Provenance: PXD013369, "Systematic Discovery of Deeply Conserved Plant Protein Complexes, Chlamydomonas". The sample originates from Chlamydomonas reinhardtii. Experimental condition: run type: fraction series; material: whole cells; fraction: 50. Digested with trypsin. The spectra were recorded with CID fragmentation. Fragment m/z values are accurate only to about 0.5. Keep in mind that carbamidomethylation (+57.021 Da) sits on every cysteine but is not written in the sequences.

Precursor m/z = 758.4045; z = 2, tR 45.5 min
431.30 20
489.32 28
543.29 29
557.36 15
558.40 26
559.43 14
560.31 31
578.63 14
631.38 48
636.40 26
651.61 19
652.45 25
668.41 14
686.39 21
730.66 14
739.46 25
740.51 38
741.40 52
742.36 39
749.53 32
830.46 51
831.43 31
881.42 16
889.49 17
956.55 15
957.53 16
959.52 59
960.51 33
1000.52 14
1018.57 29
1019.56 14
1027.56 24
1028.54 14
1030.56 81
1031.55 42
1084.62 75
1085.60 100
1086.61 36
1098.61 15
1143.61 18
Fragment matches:
ion	m/z
y5	489.32
y6-17	543.29
b6	557.36
y6	560.31
y7	631.38
y14^2+	651.61
b7-18	668.41
b7	686.39
b8-18	739.46
prec-18^2+	749.53
y9	830.46
y9 13C	831.43
b10	956.55
y10	959.52
y10 13C	960.51
b11	1027.56
b11 13C	1028.54
y11	1030.56
y11 13C	1031.55
b12	1098.61
y12	1143.61
Shortlist:
#1 LTSALAEAQAAAEAAK | very high
Formula: C64H110N18O24; Error: +0.3 ppm; Matched intensity: 52%; Bonds covered: 9 of 15; Order taken from the database: L1-T2, S3-A4, A8-Q9, E13-K16